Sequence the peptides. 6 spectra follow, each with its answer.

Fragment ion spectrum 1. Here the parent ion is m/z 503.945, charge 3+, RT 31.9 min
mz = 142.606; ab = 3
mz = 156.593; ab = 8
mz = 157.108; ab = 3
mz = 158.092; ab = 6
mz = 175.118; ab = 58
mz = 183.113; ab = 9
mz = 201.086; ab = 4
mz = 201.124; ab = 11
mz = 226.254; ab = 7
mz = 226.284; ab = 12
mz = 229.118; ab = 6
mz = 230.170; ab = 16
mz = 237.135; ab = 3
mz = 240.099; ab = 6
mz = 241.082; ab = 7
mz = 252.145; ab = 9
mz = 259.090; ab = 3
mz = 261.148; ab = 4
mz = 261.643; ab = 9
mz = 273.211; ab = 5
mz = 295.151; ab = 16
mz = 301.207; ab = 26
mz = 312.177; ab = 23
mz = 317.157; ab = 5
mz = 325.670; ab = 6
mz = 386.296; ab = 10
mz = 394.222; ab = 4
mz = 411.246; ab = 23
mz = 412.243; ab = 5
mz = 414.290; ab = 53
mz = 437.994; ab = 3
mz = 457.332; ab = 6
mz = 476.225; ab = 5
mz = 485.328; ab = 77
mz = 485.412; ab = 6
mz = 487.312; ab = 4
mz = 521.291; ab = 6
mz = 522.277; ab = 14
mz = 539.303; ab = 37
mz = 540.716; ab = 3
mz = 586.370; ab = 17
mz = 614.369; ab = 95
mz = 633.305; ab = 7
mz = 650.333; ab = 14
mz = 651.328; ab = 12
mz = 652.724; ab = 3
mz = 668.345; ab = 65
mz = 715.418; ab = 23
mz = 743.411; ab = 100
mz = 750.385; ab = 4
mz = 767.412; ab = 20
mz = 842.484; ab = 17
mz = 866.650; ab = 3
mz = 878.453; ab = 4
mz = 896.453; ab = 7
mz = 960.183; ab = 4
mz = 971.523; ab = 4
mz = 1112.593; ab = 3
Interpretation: (+229.16)-ALAEEVEQVHR
Match probability: 0.99
Other contenders: -
Annotated peaks: {"y2++": 156.59, "y1-H2O": 157.11, "y1-NH3": 158.09, "y1": 175.12, "internal AE": 201.09, "internal EV-CO": 201.12, "internal EV": 229.12, "tag ion": 230.17, "internal VH": 237.14, "internal EE-H2O": 241.08, "internal EE": 259.09, "y4-NH3++": 261.64, "a1": 273.21, "y2-NH3": 295.15, "b1": 301.21, "y2": 312.18, "y5-H2O++": 325.67, "a2": 386.30, "y3-NH3": 394.22, "y3": 411.25, "b2": 414.29, "a3": 457.33, "b3": 485.33, "y4-H2O": 521.29, "y4-NH3": 522.28, "y4": 539.30, "a4": 586.37, "b4": 614.37, "y5-H2O": 650.33, "y5": 668.35, "a5": 715.42, "b5": 743.41, "y6-NH3": 750.39, "y6": 767.41, "b6": 842.48, "y7-H2O": 878.45, "y7": 896.45, "b7": 971.52}

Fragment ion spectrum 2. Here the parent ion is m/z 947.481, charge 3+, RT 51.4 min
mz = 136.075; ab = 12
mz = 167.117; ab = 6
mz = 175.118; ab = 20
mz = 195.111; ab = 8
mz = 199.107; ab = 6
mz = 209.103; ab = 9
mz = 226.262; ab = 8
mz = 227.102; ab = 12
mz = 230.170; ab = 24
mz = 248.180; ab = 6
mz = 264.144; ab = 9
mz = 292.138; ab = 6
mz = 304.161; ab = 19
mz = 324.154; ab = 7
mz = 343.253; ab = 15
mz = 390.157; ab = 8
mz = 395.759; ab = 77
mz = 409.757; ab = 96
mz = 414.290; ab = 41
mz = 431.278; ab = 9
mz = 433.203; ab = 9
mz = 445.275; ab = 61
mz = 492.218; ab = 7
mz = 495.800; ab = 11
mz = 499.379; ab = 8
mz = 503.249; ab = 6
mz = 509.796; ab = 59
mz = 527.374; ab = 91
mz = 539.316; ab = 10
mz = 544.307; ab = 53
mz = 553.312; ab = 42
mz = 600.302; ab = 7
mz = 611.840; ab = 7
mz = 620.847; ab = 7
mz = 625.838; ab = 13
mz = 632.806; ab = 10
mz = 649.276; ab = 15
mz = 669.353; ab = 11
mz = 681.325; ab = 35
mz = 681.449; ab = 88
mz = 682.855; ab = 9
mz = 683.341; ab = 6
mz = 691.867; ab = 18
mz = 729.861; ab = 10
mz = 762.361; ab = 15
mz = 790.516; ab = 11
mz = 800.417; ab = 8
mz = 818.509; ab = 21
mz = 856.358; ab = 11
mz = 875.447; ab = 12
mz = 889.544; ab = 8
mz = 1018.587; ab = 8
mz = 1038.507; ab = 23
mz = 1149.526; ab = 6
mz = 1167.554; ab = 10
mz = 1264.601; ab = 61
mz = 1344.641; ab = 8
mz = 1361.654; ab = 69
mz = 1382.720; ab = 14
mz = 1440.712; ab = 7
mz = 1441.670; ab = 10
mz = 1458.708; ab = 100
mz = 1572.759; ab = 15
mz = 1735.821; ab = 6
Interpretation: (+229.16)-LALPGHAESYNPPPEYLLSEEER
Match probability: 0.99
Other contenders: -
Annotated peaks: {"Imm-Y": 136.08, "internal PP-CO": 167.12, "y1": 175.12, "internal PP": 195.11, "internal PE-CO": 199.11, "internal HA": 209.10, "internal PE": 227.10, "tag ion": 230.17, "internal PGH": 292.14, "y2": 304.16, "internal PPE": 324.15, "b1": 343.25, "b6++": 409.76, "b2": 414.29, "y3": 433.20, "b7++": 445.28, "internal PGHAE": 492.22, "a3": 499.38, "internal PEYL": 503.25, "b8++": 509.80, "b3": 527.37, "b9-H2O++": 544.31, "b9++": 553.31, "internal PPEYL": 600.30, "b10-H2O++": 625.84, "y10++": 632.81, "y5": 649.28, "y11++": 681.33, "b5": 681.45, "b11-H2O++": 682.86, "b11++": 691.87, "y12++": 729.86, "y6": 762.36, "a6": 790.52, "b6": 818.51, "y7": 875.45, "b7": 889.54, "b8": 1018.59, "y8": 1038.51, "y9": 1167.55, "y10": 1264.60, "y11": 1361.65, "b11": 1382.72, "y12-NH3": 1441.67, "y12": 1458.71, "y13": 1572.76, "y14": 1735.82}

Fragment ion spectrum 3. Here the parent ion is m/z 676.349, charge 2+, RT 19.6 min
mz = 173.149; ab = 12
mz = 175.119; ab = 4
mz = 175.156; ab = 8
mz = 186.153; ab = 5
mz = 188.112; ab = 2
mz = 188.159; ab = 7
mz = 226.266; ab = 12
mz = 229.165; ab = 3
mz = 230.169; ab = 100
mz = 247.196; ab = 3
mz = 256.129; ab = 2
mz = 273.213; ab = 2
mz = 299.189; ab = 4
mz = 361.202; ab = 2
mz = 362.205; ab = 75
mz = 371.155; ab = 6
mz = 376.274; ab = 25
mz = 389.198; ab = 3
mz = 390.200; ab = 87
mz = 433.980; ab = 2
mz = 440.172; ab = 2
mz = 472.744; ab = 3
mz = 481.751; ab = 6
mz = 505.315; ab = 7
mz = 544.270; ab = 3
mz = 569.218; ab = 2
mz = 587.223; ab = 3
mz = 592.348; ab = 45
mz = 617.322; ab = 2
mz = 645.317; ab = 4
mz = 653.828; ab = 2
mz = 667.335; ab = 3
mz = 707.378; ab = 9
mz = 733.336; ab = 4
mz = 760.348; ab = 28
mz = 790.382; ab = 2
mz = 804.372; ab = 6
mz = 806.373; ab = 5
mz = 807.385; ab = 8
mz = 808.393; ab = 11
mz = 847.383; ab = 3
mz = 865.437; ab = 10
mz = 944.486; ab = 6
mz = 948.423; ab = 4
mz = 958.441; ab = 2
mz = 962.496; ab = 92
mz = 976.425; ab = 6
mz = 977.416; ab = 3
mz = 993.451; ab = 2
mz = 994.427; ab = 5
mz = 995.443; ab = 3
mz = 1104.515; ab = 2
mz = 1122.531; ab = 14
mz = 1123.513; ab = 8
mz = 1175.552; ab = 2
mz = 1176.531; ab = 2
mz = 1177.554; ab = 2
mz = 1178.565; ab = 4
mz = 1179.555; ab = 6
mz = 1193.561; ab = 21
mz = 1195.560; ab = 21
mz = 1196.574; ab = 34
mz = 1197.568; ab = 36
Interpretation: (+229.16)-C(+57.02)PGTDSEK(+229.16)
Match probability: 0.99
Other contenders: -
Annotated peaks: {"tag ion": 230.17, "internal PGT": 256.13, "a1": 362.21, "internal PGTD": 371.16, "y1": 376.27, "b1": 390.20, "y7-H2O++": 472.74, "y7++": 481.75, "y2": 505.32, "b3": 544.27, "y3": 592.35, "a4": 617.32, "b4": 645.32, "prec-H2O++": 667.34, "y4": 707.38, "b5": 760.35, "b6": 847.38, "y6": 865.44, "y7-H2O": 944.49, "a7": 948.42, "y7": 962.50, "b7": 976.43}

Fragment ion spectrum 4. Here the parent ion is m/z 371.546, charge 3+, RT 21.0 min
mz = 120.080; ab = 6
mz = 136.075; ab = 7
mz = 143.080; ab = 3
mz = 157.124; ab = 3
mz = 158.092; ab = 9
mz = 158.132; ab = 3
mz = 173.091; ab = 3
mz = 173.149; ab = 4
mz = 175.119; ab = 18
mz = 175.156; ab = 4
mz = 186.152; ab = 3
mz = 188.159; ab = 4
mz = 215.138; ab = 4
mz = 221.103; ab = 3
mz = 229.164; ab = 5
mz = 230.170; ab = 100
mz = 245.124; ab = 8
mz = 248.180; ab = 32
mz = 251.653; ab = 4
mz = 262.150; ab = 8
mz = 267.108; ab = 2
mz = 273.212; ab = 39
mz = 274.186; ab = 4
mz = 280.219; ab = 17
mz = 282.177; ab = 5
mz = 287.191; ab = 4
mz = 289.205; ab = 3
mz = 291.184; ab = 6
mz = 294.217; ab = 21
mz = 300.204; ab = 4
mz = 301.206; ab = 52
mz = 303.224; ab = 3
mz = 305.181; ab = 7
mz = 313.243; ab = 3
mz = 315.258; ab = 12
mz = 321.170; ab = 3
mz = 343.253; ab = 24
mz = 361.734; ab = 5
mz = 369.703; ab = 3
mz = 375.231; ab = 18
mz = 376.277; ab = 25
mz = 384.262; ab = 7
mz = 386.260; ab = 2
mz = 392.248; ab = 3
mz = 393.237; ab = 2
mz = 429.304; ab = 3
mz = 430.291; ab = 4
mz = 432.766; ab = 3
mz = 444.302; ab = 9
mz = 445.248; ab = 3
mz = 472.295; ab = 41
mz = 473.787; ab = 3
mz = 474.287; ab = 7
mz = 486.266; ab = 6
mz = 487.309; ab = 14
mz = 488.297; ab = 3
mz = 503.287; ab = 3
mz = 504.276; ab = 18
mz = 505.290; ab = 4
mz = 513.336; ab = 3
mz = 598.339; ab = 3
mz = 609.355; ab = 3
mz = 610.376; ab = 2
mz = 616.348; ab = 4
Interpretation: (+229.16)-IEHELSR
Match probability: 0.99
Other contenders: -
Annotated peaks: {"y1-NH3": 158.09, "y1": 175.12, "tag ion": 230.17, "y2-NH3": 245.12, "y2": 262.15, "b3++": 305.18, "a1": 315.26, "y5++": 321.17, "b1": 343.25, "b4++": 369.70, "y3": 375.23, "a2": 444.30, "b2": 472.30, "y4-H2O": 486.27, "y4": 504.28, "b3": 609.36}

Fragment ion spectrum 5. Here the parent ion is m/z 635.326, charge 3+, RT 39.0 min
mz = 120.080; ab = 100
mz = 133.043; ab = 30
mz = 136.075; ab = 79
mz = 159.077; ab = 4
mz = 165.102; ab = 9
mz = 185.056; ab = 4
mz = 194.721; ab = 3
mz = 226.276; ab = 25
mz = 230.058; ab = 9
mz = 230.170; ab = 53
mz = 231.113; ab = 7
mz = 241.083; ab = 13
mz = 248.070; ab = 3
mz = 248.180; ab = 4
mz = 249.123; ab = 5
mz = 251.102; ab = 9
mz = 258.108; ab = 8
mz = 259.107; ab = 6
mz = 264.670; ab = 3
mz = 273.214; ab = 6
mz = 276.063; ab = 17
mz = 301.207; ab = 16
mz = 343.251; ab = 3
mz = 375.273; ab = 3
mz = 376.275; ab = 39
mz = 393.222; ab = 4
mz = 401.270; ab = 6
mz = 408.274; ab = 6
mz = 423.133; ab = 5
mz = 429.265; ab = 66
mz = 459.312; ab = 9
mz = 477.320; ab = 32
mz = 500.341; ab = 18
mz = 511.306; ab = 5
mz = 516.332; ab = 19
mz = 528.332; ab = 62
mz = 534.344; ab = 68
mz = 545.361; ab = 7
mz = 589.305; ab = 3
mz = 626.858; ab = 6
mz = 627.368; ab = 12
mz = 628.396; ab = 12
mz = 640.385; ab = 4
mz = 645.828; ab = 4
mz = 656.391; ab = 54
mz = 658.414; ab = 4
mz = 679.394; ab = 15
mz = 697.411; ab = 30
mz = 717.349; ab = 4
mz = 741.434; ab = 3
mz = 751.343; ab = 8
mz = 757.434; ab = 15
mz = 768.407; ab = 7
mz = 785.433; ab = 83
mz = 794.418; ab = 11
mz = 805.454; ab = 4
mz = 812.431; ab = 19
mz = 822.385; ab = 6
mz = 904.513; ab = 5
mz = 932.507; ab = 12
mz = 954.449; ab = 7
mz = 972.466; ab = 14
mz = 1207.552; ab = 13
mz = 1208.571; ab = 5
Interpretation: (+229.16)-AQVQEFC(+57.02)DYGTK(+229.16)
Match probability: 0.99
Other contenders: -
Annotated peaks: {"Imm-F": 120.08, "Imm-C(cam)": 133.04, "Imm-Y": 136.08, "internal GT": 159.08, "tag ion": 230.17, "internal C(+57.02)D-CO": 248.07, "internal QE": 258.11, "a1": 273.21, "internal C(+57.02)D": 276.06, "b1": 301.21, "y1": 376.28, "a2": 401.27, "internal FC(+57.02)D": 423.13, "b2": 429.27, "y2-H2O": 459.31, "y2": 477.32, "a3": 500.34, "b3-NH3": 511.31, "y3-H2O": 516.33, "b3": 528.33, "y3": 534.34, "a4": 628.40, "b4": 656.39, "y4-H2O": 679.39, "y4": 697.41, "a5": 757.43, "b5-NH3": 768.41, "b5": 785.43, "y5-H2O": 794.42, "y5": 812.43, "a6": 904.51, "b6": 932.51, "y6-H2O": 954.45, "y6": 972.47, "b8": 1207.55}

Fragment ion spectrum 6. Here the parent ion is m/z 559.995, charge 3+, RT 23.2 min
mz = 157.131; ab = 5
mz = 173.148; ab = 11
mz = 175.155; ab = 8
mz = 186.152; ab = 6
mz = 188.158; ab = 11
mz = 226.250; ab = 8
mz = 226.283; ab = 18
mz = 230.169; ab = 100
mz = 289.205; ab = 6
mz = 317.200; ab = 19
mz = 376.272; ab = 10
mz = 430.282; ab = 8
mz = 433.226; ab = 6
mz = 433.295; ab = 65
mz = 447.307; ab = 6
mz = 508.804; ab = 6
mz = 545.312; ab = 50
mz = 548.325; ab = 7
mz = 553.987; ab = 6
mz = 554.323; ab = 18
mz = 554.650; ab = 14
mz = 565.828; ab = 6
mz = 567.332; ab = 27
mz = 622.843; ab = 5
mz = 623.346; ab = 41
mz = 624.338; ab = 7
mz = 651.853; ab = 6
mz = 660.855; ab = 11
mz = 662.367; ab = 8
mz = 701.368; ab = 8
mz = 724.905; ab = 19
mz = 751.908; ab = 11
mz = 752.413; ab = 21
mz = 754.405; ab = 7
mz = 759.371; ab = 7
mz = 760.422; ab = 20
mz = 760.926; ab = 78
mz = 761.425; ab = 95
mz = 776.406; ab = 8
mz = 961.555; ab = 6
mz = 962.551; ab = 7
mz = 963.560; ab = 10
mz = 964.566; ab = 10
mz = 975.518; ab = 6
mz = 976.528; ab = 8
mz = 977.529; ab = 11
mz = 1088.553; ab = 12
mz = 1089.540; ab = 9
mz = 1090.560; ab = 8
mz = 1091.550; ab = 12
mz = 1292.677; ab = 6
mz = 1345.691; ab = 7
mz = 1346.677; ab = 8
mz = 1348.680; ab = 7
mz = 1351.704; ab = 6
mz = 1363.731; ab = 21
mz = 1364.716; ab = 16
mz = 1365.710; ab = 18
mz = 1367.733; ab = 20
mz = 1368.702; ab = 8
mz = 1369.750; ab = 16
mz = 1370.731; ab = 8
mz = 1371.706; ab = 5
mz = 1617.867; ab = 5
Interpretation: (+229.16)-SLDK(+229.16)NNDGK(+229.16)
Match probability: 0.99
Other contenders: -
Annotated peaks: {"tag ion": 230.17, "a1": 289.21, "b1": 317.20, "y1": 376.27, "b2": 430.28, "y2": 433.30, "b5++": 508.80, "b3": 545.31, "y3": 548.33, "prec-H2O+++": 553.99, "prec-NH3+++": 554.32, "b6++": 565.83, "y6++": 567.33, "b7++": 623.35, "b8++": 651.85, "y4": 662.37, "y5-NH3": 759.37, "y5": 776.41}

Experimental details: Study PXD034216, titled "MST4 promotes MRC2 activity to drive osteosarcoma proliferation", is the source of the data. The sample derives from Homo sapiens. Recorded for this sample: strain: SaOS-2; material: osteosarcoma cells; tmt mix: MST4 overexpression and empty vector control, three replicates each. Digestion was done with trypsin. The mass spectrometer used was Orbitrap Fusion, with HCD as the fragmentation method.